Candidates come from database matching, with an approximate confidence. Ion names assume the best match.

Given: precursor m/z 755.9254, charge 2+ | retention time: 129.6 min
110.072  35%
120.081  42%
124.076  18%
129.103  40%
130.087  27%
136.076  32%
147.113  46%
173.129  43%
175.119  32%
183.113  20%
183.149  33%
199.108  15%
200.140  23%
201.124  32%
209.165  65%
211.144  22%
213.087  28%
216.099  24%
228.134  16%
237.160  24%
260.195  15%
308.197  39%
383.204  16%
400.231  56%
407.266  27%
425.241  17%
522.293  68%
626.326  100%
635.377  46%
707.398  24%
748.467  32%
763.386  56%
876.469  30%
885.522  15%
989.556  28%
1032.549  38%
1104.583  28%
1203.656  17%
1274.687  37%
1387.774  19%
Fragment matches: 110.072 = imm(H), 124.076 = b1, 175.119 = y1, 209.165 = a2, 237.160 = b2, 308.197 = b3, 383.204 = y3-NH3, 400.231 = y3, 407.266 = b4, 522.293 = b5, 626.326 = y5, 635.377 = b6, 748.467 = b7, 763.386 = y6, 876.469 = y7, 885.522 = b8, 989.556 = y8, 1104.583 = y9, 1203.656 = y10, 1274.687 = y11, 1387.774 = y12
Top hit: [+26.0157]-PLAVDLLHPEPQR - good
PTMs: an acetaldehyde adduct on the N-terminus
Error: +3.9 ppm
Bond coverage: 10 of 12
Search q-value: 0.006
Precursor neutral mass: 1509.836 Da
Stretches of unproven order: P9-E10, P11-Q12

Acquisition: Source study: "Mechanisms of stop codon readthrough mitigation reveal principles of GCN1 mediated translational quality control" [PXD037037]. Species listed for the study: Caenorhabditis elegans and Homo sapiens. Worm lysates were used for GFP-Trap or UV-crosslinked biotinylated-probe mRNA pull-down. Bound proteins were digested on-bead with the iST kit (trypsin) and measured label-free on a Q Exactive HF. Protease for the digest: trypsin. Fragmentation by HCD; spectra measured on Q Exactive HF.